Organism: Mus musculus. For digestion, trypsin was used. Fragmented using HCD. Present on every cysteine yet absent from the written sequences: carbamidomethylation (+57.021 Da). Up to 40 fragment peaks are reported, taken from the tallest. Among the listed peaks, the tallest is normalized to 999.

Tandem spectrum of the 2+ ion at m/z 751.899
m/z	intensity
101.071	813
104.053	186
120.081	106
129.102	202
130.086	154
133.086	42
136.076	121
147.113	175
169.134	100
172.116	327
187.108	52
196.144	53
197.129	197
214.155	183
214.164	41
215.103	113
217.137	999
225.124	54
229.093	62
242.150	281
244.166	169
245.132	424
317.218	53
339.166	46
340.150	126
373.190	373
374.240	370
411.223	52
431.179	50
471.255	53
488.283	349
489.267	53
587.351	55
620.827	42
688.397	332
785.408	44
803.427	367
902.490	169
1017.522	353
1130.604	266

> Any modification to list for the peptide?
No, there is none to report.

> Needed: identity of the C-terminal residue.
K (lysine).

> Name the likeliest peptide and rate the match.
1. MLQIDVDTVNGGLK, probability 99%

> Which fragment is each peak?
147.113 y(1)+, 317.218 y(3)+, 374.240 y(4)+, 488.283 y(5)+, 587.351 y(6)+, 688.397 y(7)+, 803.427 y(8)+, 902.490 y(9)+, 1017.522 y(10)+, 1130.604 y(11)+, 245.132 b(2)+, 373.190 b(3)+, 129.102 y(1)-H2O+, 130.086 y(1)-NH3+, 471.255 y(5)-NH3+, 785.408 y(8)-H2O+, 620.827 y(12)-H2O++, 217.137 a(2)+, 187.108 int DV-CO, 214.155 int LQ-CO, 215.103 int DV, 229.093 int NGG, 242.150 int LQ, 431.179 int DVDT, 101.071 imm(Q), 104.053 imm(M)

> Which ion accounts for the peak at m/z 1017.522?
The peak at m/z 1017.522 is y(10)+: the last 10 residues (DVDTVNGGLK), charge 1+.

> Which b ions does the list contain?
b2 and b3.